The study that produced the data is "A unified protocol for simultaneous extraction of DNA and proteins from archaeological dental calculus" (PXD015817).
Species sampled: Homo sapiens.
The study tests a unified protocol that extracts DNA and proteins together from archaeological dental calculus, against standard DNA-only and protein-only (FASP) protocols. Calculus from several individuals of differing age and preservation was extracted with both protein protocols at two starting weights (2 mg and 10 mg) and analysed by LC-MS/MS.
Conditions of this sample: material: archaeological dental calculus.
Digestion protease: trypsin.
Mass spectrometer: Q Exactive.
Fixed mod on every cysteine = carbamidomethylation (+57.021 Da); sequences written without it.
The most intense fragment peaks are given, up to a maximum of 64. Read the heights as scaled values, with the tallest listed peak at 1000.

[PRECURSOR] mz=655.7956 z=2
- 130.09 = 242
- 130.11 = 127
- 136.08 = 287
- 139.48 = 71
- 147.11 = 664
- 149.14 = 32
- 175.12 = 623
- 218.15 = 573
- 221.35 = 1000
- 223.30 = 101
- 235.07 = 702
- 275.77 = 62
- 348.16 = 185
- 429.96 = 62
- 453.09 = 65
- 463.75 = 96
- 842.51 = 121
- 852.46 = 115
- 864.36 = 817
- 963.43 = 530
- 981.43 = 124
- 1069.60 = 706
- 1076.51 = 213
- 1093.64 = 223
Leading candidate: M[Oxidation]SLVNSRCQEA
Certainty: 90%
Alternatives: -
Intensity explained: 32%
Cleavages seen: 3 of 10
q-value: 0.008
Labelled peaks: 864.36 y7, 235.07 b2, 963.43 y8, 1076.51 y9, 348.16 b3